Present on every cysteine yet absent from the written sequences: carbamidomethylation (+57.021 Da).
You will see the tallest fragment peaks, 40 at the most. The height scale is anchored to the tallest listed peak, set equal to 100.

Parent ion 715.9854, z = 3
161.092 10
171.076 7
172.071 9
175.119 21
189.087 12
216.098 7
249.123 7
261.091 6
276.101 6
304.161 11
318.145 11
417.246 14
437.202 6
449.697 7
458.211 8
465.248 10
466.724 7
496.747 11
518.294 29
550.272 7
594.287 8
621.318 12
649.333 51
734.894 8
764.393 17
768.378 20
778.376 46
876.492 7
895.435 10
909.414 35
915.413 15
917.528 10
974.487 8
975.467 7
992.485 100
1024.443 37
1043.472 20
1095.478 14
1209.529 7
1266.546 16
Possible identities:
1. STFTDSQLGNADMEMTLER [high, 99%]
Elemental formula: C87H140N24O35S2; Mass error: -0.5 ppm; Source protein: Plakophilin-2 (PKP2, Q99959); Observed mass: 2144.934 Da; Order not fixed by the main ion series: S1-T2, F3-T4, D5-L8
Identified fragments:
| m/z | ion |
|---|---|
| 175.119 | y1 |
| 304.161 | y2 |
| 417.246 | y3 |
| 518.294 | y4 |
| 649.333 | y5 |
| 778.376 | y6 |
| 909.414 | y7 |
| 1024.443 | y8 |
| 1095.478 | y9 |
| 1209.529 | y10 |
| 1266.546 | y11 |
| 189.087 | b2 |
| 437.202 | b4 |
| 171.076 | b2-H2O |
| 318.145 | b3-H2O |
| 161.092 | a2 |
| 172.071 | GN internal |
| 216.098 | SQ internal |
| 249.123 | TF internal |
| 261.091 | ME internal |

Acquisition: The sample was taken from Homo sapiens. Recorded for this sample: material: high-grade serous ovarian tumour tissue; clinical group: high-grade serous ovarian cancer. Digestion protease: trypsin. These are HCD spectra.